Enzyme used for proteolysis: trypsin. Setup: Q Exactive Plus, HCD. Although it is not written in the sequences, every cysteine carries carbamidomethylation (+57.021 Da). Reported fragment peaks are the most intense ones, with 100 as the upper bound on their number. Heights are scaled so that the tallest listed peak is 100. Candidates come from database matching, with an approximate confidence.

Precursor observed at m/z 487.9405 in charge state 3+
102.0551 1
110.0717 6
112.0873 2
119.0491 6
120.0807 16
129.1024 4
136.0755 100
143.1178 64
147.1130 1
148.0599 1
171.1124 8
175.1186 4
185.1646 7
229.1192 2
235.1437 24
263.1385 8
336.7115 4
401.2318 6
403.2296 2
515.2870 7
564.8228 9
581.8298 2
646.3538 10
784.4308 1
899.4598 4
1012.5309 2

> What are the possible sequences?
1. GLYVIDEIRRVE - firm, 99%

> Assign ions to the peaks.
{"102.06": "immonium E", "112.09": "immonium R-NH3", "136.08": "immonium Y", "143.12": "a2", "148.06": "y1", "171.11": "b2", "229.12": "y2-H2O", "235.14": "int YV-CO", "263.14": "int YV", "336.71": "y5^2+", "401.23": "y6^2+", "403.23": "y3", "515.29": "y8^2+", "564.82": "y9^2+", "646.35": "y10^2+", "784.43": "y6-NH3", "899.46": "y7-NH3"}

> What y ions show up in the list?
y1, y3, y5, y6, y8, y9 and y10.